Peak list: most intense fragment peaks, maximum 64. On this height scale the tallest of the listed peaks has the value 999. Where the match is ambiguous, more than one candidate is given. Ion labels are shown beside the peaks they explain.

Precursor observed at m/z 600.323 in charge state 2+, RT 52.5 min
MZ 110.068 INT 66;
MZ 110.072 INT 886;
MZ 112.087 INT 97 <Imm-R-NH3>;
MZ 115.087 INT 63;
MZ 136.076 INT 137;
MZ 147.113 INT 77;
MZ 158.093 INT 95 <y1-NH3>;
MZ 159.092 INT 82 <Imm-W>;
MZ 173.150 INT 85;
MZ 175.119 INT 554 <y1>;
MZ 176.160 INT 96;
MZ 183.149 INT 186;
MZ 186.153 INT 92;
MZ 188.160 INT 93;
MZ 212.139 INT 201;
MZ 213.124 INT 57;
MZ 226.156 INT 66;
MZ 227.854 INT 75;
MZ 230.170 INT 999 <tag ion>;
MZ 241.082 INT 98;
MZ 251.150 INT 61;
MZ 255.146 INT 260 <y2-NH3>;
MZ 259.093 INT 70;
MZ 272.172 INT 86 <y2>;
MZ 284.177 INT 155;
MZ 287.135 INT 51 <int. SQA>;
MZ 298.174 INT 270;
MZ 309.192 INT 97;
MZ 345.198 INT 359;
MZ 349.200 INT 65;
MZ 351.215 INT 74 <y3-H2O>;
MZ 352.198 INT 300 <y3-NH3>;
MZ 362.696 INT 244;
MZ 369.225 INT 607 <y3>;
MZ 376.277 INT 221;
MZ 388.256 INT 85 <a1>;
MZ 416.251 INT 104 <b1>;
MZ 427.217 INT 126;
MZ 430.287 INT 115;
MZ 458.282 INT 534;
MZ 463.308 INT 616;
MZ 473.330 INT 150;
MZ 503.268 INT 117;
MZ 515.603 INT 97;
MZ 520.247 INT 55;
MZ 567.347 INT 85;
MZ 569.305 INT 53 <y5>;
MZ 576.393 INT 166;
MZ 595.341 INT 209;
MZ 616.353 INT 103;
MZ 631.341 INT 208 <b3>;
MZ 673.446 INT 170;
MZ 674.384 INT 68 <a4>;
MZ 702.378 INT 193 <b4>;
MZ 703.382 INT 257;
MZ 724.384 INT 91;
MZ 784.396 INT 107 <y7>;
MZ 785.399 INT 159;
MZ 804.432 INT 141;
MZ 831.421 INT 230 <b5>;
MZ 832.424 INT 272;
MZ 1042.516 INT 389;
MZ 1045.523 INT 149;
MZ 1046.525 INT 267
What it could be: {"(+229.16)-WSQAEPPR": "99%"}
PTMs: a TMT 6/10/11-plex tag on the N-terminus | Molecular formula: C51[13C]4H83N14[15N]O15 | Share of listed intensity explained: 34% | Backbone bonds with an ion: 6 of 7 | Neutral mass: 1198.631 Da

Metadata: The sample comes from Drosophila melanogaster. Experimental condition: extract: iPOND streptavidin pull-down of EdU-labelled nascent chromatin; multiplexed conditions: EdU pulse and thymidine chase replicates. Digestion enzyme: trypsin. Fragmentation was carried out by HCD.